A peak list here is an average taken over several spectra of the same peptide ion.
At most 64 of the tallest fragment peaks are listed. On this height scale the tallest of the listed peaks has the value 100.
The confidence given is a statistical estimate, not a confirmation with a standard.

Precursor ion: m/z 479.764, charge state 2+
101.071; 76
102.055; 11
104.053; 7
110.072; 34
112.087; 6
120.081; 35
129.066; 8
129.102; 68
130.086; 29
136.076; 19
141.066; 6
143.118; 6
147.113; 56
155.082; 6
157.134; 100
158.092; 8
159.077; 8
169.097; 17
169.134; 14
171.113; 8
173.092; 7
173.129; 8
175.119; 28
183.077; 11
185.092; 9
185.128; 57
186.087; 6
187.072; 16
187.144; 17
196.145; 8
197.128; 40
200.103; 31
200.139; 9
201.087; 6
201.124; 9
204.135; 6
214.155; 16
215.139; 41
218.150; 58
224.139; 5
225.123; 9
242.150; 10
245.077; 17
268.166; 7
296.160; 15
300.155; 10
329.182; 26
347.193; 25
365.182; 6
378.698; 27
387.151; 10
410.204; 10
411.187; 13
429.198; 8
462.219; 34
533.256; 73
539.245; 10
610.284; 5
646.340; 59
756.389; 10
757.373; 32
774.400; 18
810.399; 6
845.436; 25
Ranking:
* LAQLADEAK (confident)
Modified residues: none; Theoretical neutral mass: 957.5131 Da; Share of listed intensity explained: 70%; Residues the ladder does not order: none
Labelled peaks: imm Q 101.071; imm E 102.055; y1-H2O 129.102; y1-NH3 130.086; y1 147.113; a2 157.134; int(AD-CO) 159.077; int(EA-CO) 173.092; int(EA-H2O) 183.077; b2 185.128; int(AD) 187.072; int(AQ) 200.103; y2-H2O 200.139; int(EA) 201.087; y2-NH3 201.124; int(QL-CO) 214.155; y2 218.150; int(QL) 242.150; int(DE) 245.077; b3-NH3 296.160; int(LAD) 300.155; y3-H2O 329.182; y3 347.193; y7-H2O²⁺ 378.698; int(ADEA) 387.151; int(LADE) 429.198; y4 462.219; y5 533.256; y6 646.340; y7-H2O 756.389; y7-NH3 757.373; y7 774.400; y8 845.436

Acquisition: Origin (species): Escherichia coli. Fragmentation used: HCD.